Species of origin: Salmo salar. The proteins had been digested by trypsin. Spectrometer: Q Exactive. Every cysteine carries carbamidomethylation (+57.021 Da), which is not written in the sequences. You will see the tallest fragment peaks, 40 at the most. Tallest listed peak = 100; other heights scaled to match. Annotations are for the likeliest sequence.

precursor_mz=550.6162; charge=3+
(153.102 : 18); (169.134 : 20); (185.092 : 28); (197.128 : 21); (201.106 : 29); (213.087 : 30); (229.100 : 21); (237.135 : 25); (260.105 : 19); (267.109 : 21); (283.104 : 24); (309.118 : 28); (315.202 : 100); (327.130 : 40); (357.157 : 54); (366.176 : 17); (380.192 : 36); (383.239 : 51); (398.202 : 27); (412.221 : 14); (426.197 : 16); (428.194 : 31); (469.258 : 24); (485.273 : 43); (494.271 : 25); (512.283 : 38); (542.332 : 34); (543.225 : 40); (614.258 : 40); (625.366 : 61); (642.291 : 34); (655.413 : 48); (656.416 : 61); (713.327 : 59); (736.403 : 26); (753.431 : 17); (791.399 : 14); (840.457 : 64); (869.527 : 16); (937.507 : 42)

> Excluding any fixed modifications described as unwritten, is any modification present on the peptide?
Modifications to report: none.

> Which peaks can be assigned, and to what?
- 169.134: a2
- 197.128: b2
- 357.157: PMQ internal
- 366.176: EHV internal
- 380.192: LEH internal
- 383.239: y3
- 412.221: y7-NH3²⁺
- 428.194: PMQA internal
- 469.258: y8²⁺
- 494.271: y4-H2O
- 512.283: y4
- 543.225: PMQAD internal
- 614.258: PMQADA internal
- 625.366: y5
- 642.291: b6
- 713.327: b7
- 736.403: y6-NH3
- 753.431: y6
- 840.457: y7
- 937.507: y8

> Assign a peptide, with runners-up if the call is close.
- VPMQADAPSQLEHVK [high]

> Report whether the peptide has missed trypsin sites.
None were missed.

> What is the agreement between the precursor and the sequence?
The error is +1.5 ppm relative to the theoretical m/z of 550.6154.